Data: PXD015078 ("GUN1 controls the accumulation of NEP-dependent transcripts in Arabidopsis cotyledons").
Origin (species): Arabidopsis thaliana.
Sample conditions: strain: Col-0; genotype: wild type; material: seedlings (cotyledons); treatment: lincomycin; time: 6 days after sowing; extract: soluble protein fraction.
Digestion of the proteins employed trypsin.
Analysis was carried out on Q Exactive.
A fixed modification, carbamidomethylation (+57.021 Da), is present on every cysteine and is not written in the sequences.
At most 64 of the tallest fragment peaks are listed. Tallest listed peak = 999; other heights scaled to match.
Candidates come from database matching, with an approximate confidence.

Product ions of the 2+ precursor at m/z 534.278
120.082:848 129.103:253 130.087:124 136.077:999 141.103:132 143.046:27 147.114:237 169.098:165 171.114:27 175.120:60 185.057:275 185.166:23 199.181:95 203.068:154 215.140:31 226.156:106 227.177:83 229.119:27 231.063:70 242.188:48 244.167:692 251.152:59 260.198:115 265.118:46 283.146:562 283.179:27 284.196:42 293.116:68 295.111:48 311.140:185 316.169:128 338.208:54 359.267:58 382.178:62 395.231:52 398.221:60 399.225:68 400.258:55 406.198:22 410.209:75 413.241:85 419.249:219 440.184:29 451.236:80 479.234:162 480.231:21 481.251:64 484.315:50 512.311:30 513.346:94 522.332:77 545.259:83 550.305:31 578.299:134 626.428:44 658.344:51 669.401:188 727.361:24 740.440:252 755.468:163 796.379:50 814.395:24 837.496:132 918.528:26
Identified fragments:
* 147.114 = y1+ +K
* 260.198 = y2+ +L
* 359.267 = y3+ +V
* 522.332 = y4+ +Y
* 669.401 = y5+ +F
* 740.440 = y6+ +A
* 837.496 = y7+ +P
* 419.249 = y7++
* 231.063 = b2+ +DD
* 129.103 = y1-H2O+
* 130.087 = y1-NH3+
* 242.188 = y2-H2O+
* 203.068 = a2+
* 141.103 = int PA-CO
* 169.098 = int PA
* 283.146 = int FY-CO
* 311.140 = int FY
* 316.169 = int PAF
* 382.178 = int AFY
* 410.209 = int FYV
* 479.234 = int PAFY
* 481.251 = int AFYV
* 578.299 = int PAFYV
* 120.082 = immonium F
* 136.077 = immonium Y
Sequence: DDPAFYVLK 99%
PTMs: none
Calculated monoisotopic mass: 1066.5335 Da
Matched intensity: 65%
Bonds covered: 7 of 8
Order not shown by the fragments: none